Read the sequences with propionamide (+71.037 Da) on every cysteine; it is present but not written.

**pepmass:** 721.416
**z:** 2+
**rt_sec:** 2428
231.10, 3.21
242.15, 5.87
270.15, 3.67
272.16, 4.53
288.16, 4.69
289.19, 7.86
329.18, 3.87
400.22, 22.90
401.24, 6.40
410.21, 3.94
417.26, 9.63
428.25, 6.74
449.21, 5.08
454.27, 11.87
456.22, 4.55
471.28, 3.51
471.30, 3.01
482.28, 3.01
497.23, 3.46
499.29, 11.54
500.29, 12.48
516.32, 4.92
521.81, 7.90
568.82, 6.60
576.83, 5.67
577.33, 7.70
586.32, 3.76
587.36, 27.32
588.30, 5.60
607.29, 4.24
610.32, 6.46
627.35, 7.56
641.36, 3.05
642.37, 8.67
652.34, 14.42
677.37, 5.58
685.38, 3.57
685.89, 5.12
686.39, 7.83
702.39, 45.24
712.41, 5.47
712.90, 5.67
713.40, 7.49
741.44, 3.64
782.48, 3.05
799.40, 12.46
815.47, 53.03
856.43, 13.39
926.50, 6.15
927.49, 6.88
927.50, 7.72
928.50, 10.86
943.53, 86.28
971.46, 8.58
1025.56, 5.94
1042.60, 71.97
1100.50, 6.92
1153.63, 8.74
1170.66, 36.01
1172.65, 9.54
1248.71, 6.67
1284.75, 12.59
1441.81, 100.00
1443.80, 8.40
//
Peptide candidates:
1. ASLQVQLDAVNKR | firm, 99%
Molecular formula: C61H108N20O20 | Calculated monoisotopic mass: 1440.8049 Da | Intensity explained: 71% | Backbone bonds with an ion: 10 of 12 | Species: Homo sapiens | Order not fixed by the main ion series: N11-R13
What each peak is: 1441.81: p, 943.53: y8, 1042.60: y9, 815.47: y7, 702.39: y6, 1170.66: y10, 587.36: y5, 400.22: b4, 499.29: b5, 417.26: y3, 1153.63: y10-NH3, 642.37: y11^2, 521.81: y9^2, 686.39: y12^2+i, 577.33: y10-NH3^2, 627.35: b6, 713.40: p-NH3^2+i, 428.25: internal-SLQV, 610.32: b6-NH3, 926.50: b9, 1025.56: b10, 576.83: y10-H2O^2, 712.90: p-NH3^2, 677.37: y12-NH3^2, 712.41: p-H2O^2, 685.89: y12^2, 516.32: y4, 272.16: b3, 329.18: internal-SLQ

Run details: The sample was obtained from Homo sapiens. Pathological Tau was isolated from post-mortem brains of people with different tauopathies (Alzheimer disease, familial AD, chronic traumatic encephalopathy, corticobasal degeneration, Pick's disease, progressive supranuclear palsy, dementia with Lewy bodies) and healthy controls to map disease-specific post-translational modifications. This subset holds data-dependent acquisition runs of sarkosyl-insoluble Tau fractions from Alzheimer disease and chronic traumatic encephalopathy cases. Recorded for this sample: material: cerebral cortex; clinical group: Alzheimer disease; extract: sarkosyl-insoluble fraction. Digestion protease: trypsin. Tandem mass spectra were obtained on timsTOF Pro.